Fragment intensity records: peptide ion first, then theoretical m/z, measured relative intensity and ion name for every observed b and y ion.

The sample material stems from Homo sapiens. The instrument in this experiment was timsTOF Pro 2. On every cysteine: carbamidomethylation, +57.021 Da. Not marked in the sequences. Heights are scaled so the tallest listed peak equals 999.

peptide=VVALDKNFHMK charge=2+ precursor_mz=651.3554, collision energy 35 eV
199.144=571 b(2)
270.181=999 b(3)
278.153=476 y(2)
415.212=714 y(3)
498.292=124 b(5)
562.281=114 y(4)
676.324=485 y(5)
740.430=95 b(7)
804.419=124 y(6)
887.499=95 b(8)
919.445=504 y(7)
1024.557=200 b(9)
1032.530=228 y(8)
1103.567=542 y(9)
1155.598=257 b(10)

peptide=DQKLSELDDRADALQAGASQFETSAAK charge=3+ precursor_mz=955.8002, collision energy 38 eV
244.093=240 b(2)
372.188=216 b(3)
477.267=192 y(5)
484.738=200 y(9)++
485.272=999 b(4)
584.286=168 y(12)++
636.315=392 b(11)++
648.315=543 y(13)++
693.828=96 b(12)++
729.347=352 b(13)++
753.378=120 y(7)
785.889=328 b(14)++
814.430=232 b(7)
849.918=88 b(15)++
885.437=408 b(16)++
911.458=384 y(18)++
949.466=471 b(18)++
968.468=424 y(9)
968.972=184 y(19)++
992.982=88 b(19)++
1026.485=424 y(20)++
1039.505=80 y(10)
1044.484=192 b(9)
1083.027=527 y(21)++
1096.527=591 y(11)
1147.548=456 y(22)++
1167.564=304 y(12)
1191.064=224 y(23)++
1195.067=336 b(22)++
1247.606=536 y(24)++
1295.623=96 y(13)
1360.144=352 b(26)++
1457.687=320 b(13)
1479.744=80 y(15)

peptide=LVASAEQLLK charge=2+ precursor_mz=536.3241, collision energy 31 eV
373.281=375 y(3)
442.266=154 b(5)
501.340=436 y(4)
630.382=436 y(5)
699.367=74 b(7)
701.419=396 y(6)
788.451=469 y(7)
812.451=188 b(8)
859.488=999 y(8)
958.557=74 y(9)

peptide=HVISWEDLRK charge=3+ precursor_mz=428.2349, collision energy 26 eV
237.135=307 b(2)
303.214=351 y(2)
350.219=110 b(3)
416.298=714 y(3)
437.251=428 b(4)
467.243=110 y(7)++
531.325=999 y(4)
660.367=779 y(5)
846.447=373 y(6)
933.479=132 y(7)

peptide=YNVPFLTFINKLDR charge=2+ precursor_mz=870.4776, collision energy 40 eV
278.114=820 b(2)
377.182=883 b(3)
403.230=579 y(3)
474.235=347 b(4)
645.368=231 y(5)
734.387=105 b(6)
758.452=137 y(6)
835.435=494 b(7)
905.520=294 y(7)
982.503=820 b(8)
1006.568=683 y(8)
1095.587=231 b(9)
1119.652=116 y(9)
1266.720=105 y(10)
1363.773=999 y(11)
1462.842=252 y(12)

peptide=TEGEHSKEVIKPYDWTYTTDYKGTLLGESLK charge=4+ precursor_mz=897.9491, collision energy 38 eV
417.162=260 b(4)
555.775=999 b(10)++
646.377=310 y(6)
662.361=230 y(12)++
769.348=150 b(7)
898.390=509 b(8)
900.434=450 b(15)++
917.530=529 y(9)
1110.543=260 b(10)
1176.076=240 y(20)++

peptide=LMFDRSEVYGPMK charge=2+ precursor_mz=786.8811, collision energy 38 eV
375.206=608 y(3)
432.228=507 y(4)
595.291=304 y(5)
694.359=376 y(6)
750.360=680 b(6)
910.434=999 y(8)
978.471=159 b(8)
1141.535=840 b(9)
1198.556=695 b(10)
1328.630=319 y(11)

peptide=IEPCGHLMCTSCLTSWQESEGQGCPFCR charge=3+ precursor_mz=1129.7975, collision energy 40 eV
335.150=999 y(2)
482.218=707 y(3)
491.205=158 y(8)++
579.271=646 y(4)
663.764=767 y(11)++
739.301=463 y(5)
796.323=329 y(6)
924.381=512 y(7)
981.403=280 y(8)
1098.453=268 b(9)
1199.501=451 b(10)
1203.995=122 b(20)++
1225.485=268 y(20)++
1296.535=292 b(22)++
1405.061=378 b(24)++
1524.603=292 y(25)++
1527.121=500 b(26)++
1640.658=475 y(13)
1660.695=171 b(14)

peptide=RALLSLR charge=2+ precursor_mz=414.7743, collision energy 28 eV
288.203=219 y(2)
341.230=304 b(3)
454.314=531 b(4)
488.319=780 y(4)
541.346=476 b(5)
601.403=671 y(5)
654.430=788 b(6)
672.440=999 y(6)

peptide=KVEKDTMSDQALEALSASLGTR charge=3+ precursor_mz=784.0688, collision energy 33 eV
228.171=54 b(2)
276.167=127 y(2)
333.188=283 y(3)
357.213=195 b(3)
438.251=292 y(9)++
446.272=58 y(4)
485.308=288 b(4)
502.772=268 y(10)++
517.745=102 b(9)++
533.304=921 y(5)
559.314=229 y(11)++
581.774=107 b(10)++
594.833=258 y(12)++
600.335=112 b(5)
604.341=760 y(6)
617.293=707 b(11)++
658.862=200 y(13)++
673.835=843 b(12)++
691.373=843 y(7)
701.383=122 b(6)
738.356=468 b(13)++
773.875=673 b(14)++
804.457=999 y(8)
830.417=512 b(15)++
832.423=375 b(7)
873.933=317 b(16)++
875.495=341 y(9)
875.936=234 y(17)++
909.451=49 b(17)++
919.455=244 b(8)
933.449=195 y(18)++
952.967=190 b(18)++
997.497=278 y(19)++
1004.537=273 y(10)
1034.482=190 b(9)
1038.020=49 b(20)++
1062.018=185 y(20)++
1111.552=185 y(21)++
1117.621=214 y(11)
1188.658=156 y(12)
1233.578=214 b(11)
1316.717=49 y(13)
1346.662=63 b(12)
1546.742=136 b(14)

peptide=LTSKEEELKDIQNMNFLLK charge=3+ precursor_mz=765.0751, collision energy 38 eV
260.197=524 y(2)
373.281=77 y(3)
409.201=678 b(7)++
430.266=426 b(4)
440.241=161 y(7)++
504.271=636 y(8)++
520.349=286 y(4)
529.790=147 b(9)++
559.309=161 b(5)
587.304=587 b(10)++
634.392=182 y(5)
643.846=999 b(11)++
682.374=259 y(11)++
688.351=189 b(6)
707.875=349 b(12)++
738.916=307 y(12)++
764.896=196 b(13)++
765.433=168 y(6)
817.394=363 b(7)
867.958=321 y(14)++
879.476=873 y(7)
887.438=259 b(15)++
930.478=154 b(8)
932.480=440 y(15)++
960.972=328 b(16)++
996.527=147 y(16)++
1007.534=426 y(8)
1017.514=272 b(17)++
1040.043=349 y(17)++
1058.573=182 b(9)
1074.056=84 b(18)++
1090.567=84 y(18)++
1120.618=342 y(9)
1173.600=140 b(10)
1235.645=377 y(10)
1286.684=77 b(11)
1363.740=161 y(11)